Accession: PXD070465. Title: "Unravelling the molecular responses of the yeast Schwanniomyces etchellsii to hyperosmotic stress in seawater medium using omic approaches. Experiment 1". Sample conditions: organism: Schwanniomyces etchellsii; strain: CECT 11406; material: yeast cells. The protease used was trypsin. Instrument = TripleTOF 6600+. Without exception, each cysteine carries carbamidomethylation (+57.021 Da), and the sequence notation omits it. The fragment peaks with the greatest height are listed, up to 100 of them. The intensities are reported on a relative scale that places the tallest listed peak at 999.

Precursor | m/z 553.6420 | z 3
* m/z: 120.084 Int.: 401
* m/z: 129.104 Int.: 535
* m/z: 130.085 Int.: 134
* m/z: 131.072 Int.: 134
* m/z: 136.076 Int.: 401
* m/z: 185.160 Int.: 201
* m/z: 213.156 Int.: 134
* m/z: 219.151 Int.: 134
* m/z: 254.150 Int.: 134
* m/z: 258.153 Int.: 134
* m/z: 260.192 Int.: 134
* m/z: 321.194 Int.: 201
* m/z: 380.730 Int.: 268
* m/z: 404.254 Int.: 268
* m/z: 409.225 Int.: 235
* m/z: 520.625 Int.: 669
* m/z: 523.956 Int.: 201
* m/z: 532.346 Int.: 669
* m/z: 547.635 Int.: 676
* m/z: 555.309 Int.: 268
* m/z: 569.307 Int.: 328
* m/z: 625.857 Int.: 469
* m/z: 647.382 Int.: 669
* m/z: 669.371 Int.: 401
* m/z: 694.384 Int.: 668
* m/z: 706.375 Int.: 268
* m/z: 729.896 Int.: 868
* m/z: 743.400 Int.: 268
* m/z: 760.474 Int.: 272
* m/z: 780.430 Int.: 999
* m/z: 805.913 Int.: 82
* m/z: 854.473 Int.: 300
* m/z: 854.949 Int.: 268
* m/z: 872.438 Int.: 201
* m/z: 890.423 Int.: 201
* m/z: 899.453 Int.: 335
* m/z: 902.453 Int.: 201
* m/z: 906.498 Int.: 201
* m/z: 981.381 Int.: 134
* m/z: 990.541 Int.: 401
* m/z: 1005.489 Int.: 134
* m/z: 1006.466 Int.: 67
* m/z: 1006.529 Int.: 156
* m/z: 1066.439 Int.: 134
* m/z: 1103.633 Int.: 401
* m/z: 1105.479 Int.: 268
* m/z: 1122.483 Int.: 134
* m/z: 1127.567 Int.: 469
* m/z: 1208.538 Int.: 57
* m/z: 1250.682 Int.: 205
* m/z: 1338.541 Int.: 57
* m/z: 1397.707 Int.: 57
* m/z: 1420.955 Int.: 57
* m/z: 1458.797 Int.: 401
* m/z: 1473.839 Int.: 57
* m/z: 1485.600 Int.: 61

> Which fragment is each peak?
120.084 → immonium F
129.104 → y1-H2O+
130.085 → y1-NH3+
254.150 → b3-H2O+
380.730 → y7++
404.254 → y4+
409.225 → b4+
532.346 → y5+
547.635 → precursor-H2O+++
625.857 → y11++
647.382 → y6+
669.371 → b6+
694.384 → y12++
729.896 → y13++
780.430 → y14++
899.453 → b8+
990.541 → y9+
1103.633 → y10+
1127.567 → b10+
1250.682 → y11+
1458.797 → y13+

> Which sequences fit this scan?
- VTAHFITELDKGLSK (secure, 99%)

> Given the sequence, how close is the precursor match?
A theoretical m/z of 553.6419 puts the error at +0.2 ppm.

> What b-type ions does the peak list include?
b4, b6, b8 and b10.

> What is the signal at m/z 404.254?
m/z 404.254 represents y4+, namely the last 4 residues (GLSK), charge 1+.